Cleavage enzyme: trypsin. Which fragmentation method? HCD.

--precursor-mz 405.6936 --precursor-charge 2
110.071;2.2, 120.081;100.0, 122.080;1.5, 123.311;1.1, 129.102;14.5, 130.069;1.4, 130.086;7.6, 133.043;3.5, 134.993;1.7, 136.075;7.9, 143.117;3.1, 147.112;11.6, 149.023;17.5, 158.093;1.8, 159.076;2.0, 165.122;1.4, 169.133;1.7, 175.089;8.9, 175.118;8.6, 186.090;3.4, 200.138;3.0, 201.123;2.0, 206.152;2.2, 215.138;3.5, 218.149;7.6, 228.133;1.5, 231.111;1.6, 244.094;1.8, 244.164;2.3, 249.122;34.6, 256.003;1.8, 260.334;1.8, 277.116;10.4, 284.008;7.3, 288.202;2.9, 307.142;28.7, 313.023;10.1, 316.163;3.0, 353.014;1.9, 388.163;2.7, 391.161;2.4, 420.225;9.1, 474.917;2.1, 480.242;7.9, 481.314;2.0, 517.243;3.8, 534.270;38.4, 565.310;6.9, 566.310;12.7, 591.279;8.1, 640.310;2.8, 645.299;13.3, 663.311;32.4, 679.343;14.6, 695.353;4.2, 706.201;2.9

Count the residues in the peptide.
Residues: 6.

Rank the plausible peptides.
{"FENLC[Carbamidomethyl]K": "98%"}

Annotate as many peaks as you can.
147.112 -> y1, 307.142 -> y2, 420.225 -> y3, 534.270 -> y4, 663.311 -> y5, 277.116 -> b2, 391.161 -> b3, 129.102 -> y1-H2O, 130.086 -> y1-NH3, 517.243 -> y4-NH3, 645.299 -> y5-H2O, 249.122 -> a2, 200.138 -> internal-NL-CO, 228.133 -> internal-NL, 244.094 -> internal-EN, 388.163 -> internal-NLC[Carbamidomethyl], 120.081 -> imm F, 133.043 -> imm C(cam)

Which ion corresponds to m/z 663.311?
The m/z 663.311 peak is y5, meaning the last 5 residues (ENLCK), charge 1+.

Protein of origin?
Putative heat shock protein HSP 90-alpha A5 (HSP90AA5P, Q58FG0), residues 253 to 258; the same sequence is also encoded elsewhere (other genes: 4).

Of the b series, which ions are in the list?
b2 and b3.